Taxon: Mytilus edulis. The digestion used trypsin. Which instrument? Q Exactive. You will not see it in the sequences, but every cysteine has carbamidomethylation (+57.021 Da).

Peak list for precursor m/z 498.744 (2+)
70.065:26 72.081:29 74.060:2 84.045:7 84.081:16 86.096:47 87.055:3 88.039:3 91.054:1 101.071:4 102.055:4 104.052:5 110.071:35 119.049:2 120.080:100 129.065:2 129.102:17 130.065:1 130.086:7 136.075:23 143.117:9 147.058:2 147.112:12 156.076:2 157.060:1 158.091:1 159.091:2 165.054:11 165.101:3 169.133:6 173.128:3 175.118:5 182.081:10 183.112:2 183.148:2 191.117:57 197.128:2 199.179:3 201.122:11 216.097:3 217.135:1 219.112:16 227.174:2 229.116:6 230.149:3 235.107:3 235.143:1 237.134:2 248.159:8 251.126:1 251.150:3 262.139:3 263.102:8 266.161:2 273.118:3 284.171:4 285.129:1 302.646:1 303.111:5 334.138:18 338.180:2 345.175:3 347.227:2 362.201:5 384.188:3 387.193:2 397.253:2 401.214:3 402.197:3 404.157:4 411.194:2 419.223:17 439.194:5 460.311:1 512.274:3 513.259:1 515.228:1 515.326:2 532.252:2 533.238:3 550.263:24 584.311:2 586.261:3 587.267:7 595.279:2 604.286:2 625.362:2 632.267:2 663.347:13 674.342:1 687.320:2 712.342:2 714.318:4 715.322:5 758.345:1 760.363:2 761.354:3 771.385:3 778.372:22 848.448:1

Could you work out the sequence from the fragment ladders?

The precursor's neutral mass is 995.473 Da, given m/z 498.744 and charge 2+.

y ladder as read from the C-terminus, with water plus a proton (19.018) as the base:
y1 147.112: +128.094 = K
y2 248.159: +101.047 = T
y3 362.201: +114.042 = N
y4 419.223: +57.022 = G
y5 550.263: +131.040 = M
y6 663.347: +113.084 = L/I
y7 778.372: +115.025 = D
MH+ exceeds the last y ion by 218.11, corresponding to possibly A + F

b series, read from the N-terminus, starting from a proton (1.007):
b2 219.112: +218.105 = possibly A + F
b3 334.138: +115.026 = D

Result: {218.105}DLMGNTK, incomplete where a mass is shown. L is written for L/I.

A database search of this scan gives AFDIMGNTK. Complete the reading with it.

The gap of 218.105 is AF, calculated 218.106.
Peptide mass: 995.475 Da (calculated).

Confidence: 99%
Peaks accounted for: y_1 +K (147.112) | y_2 +T (248.159) | y_3 +N (362.201) | y_4 +G (419.223) | y_5 +M (550.263) | y_6 +I (663.347) | y_7 +D (778.372) | b_2 +AF (219.112) | b_3 +D (334.138) | y_1-18 (129.102) | y_1-17 (130.086) | y_2-18 (230.149) | y_3-17 (345.175) | y_4-18 (401.214) | y_4-17 (402.197) | y_5-18 (532.252) | y_5-17 (533.238) | y_7-18 (760.363) | y_7-17 (761.354) | a_2 (191.117) | int. DI-28 (201.122) | int. NT (216.097) | int. DI (229.116) | int. FD-28 (235.107) | int. FD (263.102) | int. GNT (273.118) | int. MGN (303.111) | int. MGNT (404.157) | imm(T) (74.060) | imm(K-17) (84.081) | imm(L/I) (86.096) | imm(N) (87.055) | imm(D) (88.039) | imm(M) (104.052) | imm(F) (120.080)